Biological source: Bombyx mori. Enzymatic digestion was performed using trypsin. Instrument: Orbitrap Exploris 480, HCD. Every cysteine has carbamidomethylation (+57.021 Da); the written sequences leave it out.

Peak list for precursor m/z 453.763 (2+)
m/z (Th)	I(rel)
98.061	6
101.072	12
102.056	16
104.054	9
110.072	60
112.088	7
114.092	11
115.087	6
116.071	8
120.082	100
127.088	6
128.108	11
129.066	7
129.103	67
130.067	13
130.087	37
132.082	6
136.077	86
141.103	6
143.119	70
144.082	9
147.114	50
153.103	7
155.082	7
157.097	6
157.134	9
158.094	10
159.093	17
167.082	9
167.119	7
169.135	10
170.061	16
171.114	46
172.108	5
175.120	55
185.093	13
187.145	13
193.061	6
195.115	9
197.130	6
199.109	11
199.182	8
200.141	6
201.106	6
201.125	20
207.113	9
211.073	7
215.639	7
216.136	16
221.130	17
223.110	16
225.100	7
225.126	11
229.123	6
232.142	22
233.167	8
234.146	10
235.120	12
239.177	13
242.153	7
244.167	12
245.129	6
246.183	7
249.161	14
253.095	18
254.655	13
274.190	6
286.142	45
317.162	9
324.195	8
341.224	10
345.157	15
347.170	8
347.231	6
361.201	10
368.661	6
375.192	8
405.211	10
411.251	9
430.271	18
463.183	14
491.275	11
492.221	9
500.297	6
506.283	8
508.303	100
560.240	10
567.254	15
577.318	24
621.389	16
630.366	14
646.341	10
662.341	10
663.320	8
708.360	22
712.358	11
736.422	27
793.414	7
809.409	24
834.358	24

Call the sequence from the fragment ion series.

Neutral precursor mass: 905.511 Da, from m/z 453.763 at charge 2+.

With water plus a proton (19.018) as the starting point, the y ladder from the C-terminus reads:
y1 175.120: +156.102 = R
y2 274.190: +99.070 = V
y3 411.251: +137.061 = H
y4 508.303: +97.052 = P
y5 621.389: +113.086 = L/I
y6 736.422: +115.033 = D
From the end of the y ladder to the whole peptide (MH+): 170.10 = a gap that may be A + V, or G + L/I (this step gives no order)

b series, N-terminal residue first, counted from a proton (1.007):
b2 171.114: +170.107 = a gap that may be A + V, or G + L/I (this step gives no order)
b3 286.142: +115.028 = D

Sequence with mass gaps: {170.107}DLPHVR. Read L as L or I.

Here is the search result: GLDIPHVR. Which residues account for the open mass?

GL accounts for the 170.107 gap (calc. 170.106).
The whole peptide comes to 905.508 Da, against 905.511 measured.

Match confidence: firm
Labelled peaks:
508.303 y4
143.119 a2
110.072 immonium H
175.120 y1
171.114 b2
286.142 b3
736.422 y6
621.389 y5
254.655 y4++
491.275 y4-NH3
158.094 y1-NH3
411.251 y3
153.103 b2-H2O
112.088 immonium R-NH3
274.190 y2